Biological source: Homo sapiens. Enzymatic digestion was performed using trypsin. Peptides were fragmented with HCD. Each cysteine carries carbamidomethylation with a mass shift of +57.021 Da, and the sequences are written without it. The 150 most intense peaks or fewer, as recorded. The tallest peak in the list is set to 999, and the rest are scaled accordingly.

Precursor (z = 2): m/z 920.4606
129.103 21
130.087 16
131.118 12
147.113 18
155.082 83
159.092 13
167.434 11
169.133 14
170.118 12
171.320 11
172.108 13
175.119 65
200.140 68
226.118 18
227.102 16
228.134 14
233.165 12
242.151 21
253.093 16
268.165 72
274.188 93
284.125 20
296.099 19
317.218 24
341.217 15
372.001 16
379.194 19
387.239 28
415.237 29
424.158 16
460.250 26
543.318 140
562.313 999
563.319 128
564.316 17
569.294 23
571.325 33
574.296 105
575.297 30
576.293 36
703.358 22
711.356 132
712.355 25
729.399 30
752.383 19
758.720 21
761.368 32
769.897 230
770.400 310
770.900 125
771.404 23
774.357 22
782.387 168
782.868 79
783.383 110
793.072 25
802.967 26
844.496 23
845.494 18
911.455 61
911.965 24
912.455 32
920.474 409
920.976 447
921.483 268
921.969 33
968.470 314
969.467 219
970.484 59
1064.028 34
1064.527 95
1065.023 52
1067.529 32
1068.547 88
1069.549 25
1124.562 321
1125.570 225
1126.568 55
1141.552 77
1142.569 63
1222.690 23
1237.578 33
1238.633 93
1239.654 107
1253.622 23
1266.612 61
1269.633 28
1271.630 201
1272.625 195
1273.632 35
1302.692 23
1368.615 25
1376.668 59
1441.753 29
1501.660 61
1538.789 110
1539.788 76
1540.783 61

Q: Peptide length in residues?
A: 17 amino acid residues.

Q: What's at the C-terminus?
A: R = arginine.

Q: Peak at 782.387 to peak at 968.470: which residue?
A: The match is tryptophan (W): gap 186.083, residue mass 186.079.

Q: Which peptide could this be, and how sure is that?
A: ATEPGLFGVWAHNGEVR
Estimated confidence: secure

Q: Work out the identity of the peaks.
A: [(175.119, "y1"), (274.188, "y2"), (460.250, "y4"), (574.296, "y5"), (711.356, "y6"), (782.387, "y7"), (968.470, "y8"), (1067.529, "y9"), (1124.562, "y10"), (1271.630, "y11"), (1538.789, "y14"), (769.897, "y14^2"), (569.294, "b6"), (1253.622, "y11-18"), (155.082, "b2-18"), (284.125, "b3-18"), (911.455, "precursor-18^2"), (227.102, "int. EP"), (268.165, "int. PGL"), (415.237, "int. PGLF"), (571.325, "int. PGLFGV"), (159.092, "imm. W"), (575.297, "y5+i"), (712.355, "y6+i"), (770.400, "y14^2+i"), (770.900, "y14^2+2i"), (771.404, "y14^2+3i"), (783.383, "y7+i"), (911.965, "precursor-18^2+i"), (969.467, "y8+i"), (1125.570, "y10+i"), (1126.568, "y10+2i"), (1272.625, "y11+i"), (1273.632, "y11+2i"), (1539.788, "y14+i"), (1540.783, "y14+2i")]